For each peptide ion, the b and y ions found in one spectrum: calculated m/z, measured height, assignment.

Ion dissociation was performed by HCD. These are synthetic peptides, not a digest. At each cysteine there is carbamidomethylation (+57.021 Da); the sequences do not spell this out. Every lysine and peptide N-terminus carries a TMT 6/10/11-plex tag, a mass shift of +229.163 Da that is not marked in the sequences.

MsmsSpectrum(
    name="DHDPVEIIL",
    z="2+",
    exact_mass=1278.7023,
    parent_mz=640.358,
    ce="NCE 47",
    peaks=[(245.186, 3, "y2"), (345.197, 17, "b1"), (347.672, 33, "b4 2+"), (397.206, 4, "b5 2+"), (461.727, 2, "b6 2+"), (482.256, 15, "b2"), (487.313, 1, "y4"), (597.283, 100, "b3"), (694.336, 7, "b4"), (793.404, 5, "b5"), (922.447, 5, "b6")]
)

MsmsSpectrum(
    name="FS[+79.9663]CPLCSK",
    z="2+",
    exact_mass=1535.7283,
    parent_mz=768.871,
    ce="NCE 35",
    peaks=[(376.276, 42, "y1"), (377.239, 64, "b1"), (463.308, 40, "y2"), (544.237, 11, "b2"), (623.338, 53, "y3"), (736.422, 14, "y4"), (833.475, 100, "y5"), (993.506, 50, "y6")]
)

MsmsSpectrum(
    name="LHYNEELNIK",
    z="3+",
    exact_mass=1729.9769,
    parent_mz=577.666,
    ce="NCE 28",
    peaks=[(240.660, 3, "b2 2+"), (322.192, 6, "b3 2+"), (343.254, 5, "b1"), (358.747, 3, "y4 2+"), (376.276, 61, "y1"), (379.213, 23, "b4 2+"), (443.735, 45, "b5 2+"), (480.313, 21, "b2"), (489.360, 35, "y2"), (508.256, 100, "b6 2+"), (564.798, 32, "b7 2+"), (603.403, 58, "y3"), (621.819, 37, "b8 2+"), (643.377, 10, "b3"), (678.361, 13, "b9 2+"), (716.487, 23, "y4"), (757.419, 6, "b4"), (845.529, 8, "y5"), (886.462, 7, "b5"), (974.572, 5, "y6"), (1015.505, 8, "b6")]
)

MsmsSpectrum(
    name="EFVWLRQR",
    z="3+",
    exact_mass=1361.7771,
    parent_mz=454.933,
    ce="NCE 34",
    peaks=[(175.119, 39, "y1"), (230.143, 2, "y3 2+"), (286.685, 7, "y4 2+"), (303.178, 17, "y2"), (359.213, 31, "b1"), (379.725, 8, "y5 2+"), (429.259, 5, "y6 2+"), (459.279, 4, "y3"), (502.793, 37, "y7 2+"), (506.281, 84, "b2"), (530.811, 25, "b6 2+"), (572.363, 4, "y4"), (594.840, 14, "b7 2+"), (605.350, 100, "b3"), (758.442, 4, "y5"), (791.429, 15, "b4"), (904.513, 2, "b5"), (1004.579, 1, "y7")]
)